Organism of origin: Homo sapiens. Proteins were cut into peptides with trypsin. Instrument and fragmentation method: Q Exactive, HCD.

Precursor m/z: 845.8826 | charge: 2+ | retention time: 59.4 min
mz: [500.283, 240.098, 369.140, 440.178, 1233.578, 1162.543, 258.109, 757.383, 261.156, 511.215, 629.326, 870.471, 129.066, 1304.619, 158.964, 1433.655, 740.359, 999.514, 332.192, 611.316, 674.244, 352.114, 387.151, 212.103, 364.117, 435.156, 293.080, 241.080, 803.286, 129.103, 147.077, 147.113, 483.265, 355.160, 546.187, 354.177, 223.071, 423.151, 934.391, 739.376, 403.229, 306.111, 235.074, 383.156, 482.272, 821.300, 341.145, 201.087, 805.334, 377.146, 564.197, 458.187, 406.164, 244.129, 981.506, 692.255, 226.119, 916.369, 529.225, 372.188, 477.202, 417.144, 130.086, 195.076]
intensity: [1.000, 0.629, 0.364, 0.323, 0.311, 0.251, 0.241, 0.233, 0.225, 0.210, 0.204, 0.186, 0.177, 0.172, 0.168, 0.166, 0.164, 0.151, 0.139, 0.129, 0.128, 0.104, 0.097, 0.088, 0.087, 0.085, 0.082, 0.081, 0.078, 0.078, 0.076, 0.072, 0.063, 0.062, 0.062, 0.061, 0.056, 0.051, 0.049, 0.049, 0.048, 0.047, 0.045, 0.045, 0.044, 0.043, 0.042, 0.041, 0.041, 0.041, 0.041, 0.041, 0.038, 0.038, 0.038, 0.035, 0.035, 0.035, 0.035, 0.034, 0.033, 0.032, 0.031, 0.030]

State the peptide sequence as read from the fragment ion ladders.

Converting the precursor at m/z 845.8826 (2+) to neutral mass gives 1689.751 Da.

With water plus a proton (19.018) as the starting point, the y ladder from the C-terminus reads:
y1 147.113: +128.095 = K
y2 261.156: +114.043 = N
y3 332.192: +71.036 = A
y4 403.229: +71.037 = A
y5 500.283: +97.054 = P
y6 629.326: +129.043 = E
y7 757.383: +128.057 = Q
y8 870.471: +113.088 = L/I
y9 999.514: +129.043 = E
y10 1162.543: +163.029 = M(+31.99)
y11 1233.578: +71.035 = A
y12 1304.619: +71.041 = A
y13 1433.655: +129.036 = E
Gap from the last y ion to MH+: 257.10 = a gap that may be A + W, or E + Q (this step gives no order)

From the N-terminus, the b series, with one proton (1.007) as its origin:
b2 258.109: +257.102 = a gap that may be A + W, or E + Q (this step gives no order)
b3 387.151: +129.042 = E
b4 458.187: +71.036 = A
b5 529.225: +71.038 = A
b6 692.255: +163.030 = M(+31.99)
b7 821.300: +129.045 = E
b8 934.391: +113.091 = L/I

What the steps support is (257.102 Da)EAAM[+31.9898]ELQEPAANK; they leave the rest open. Mass does not tell L from I, so L stands for either.

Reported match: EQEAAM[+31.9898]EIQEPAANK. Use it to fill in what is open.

257.102 = EQ (calculated 257.101)
Whole peptide: calculated 1689.752 Da, measured 1689.751.

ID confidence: 0.90
Annotated peaks:
y1-18: 129.103
y1-17: 130.086
y1: 147.113
int. EA: 201.087
int. AM[+31.9898]: 235.074
b2-18: 240.098
b2-17: 241.080
y2-17: 244.129
b2: 258.109
y2: 261.156
int. M[+31.9898]E: 293.080
int. AAM[+31.9898]: 306.111
y3: 332.192
int. PAAN: 354.177
int. QEP: 355.160
int. AM[+31.9898]E: 364.117
b3-18: 369.140
b3: 387.151
y4: 403.229
int. M[+31.9898]EI: 406.164
int. EAAM[+31.9898]: 435.156
b4-18: 440.178
b4: 458.187
int. AM[+31.9898]EI: 477.202
y5: 500.283
b5-18: 511.215
b5: 529.225
y6-18: 611.316
y6: 629.326
b6-18: 674.244
b6: 692.255
y7-18: 739.376
y7-17: 740.359
y7: 757.383
b7-18: 803.286
b7: 821.300
y8: 870.471
b8-18: 916.369
b8: 934.391
y9-18: 981.506
y9: 999.514
y10: 1162.543
y11: 1233.578
y12: 1304.619
y13: 1433.655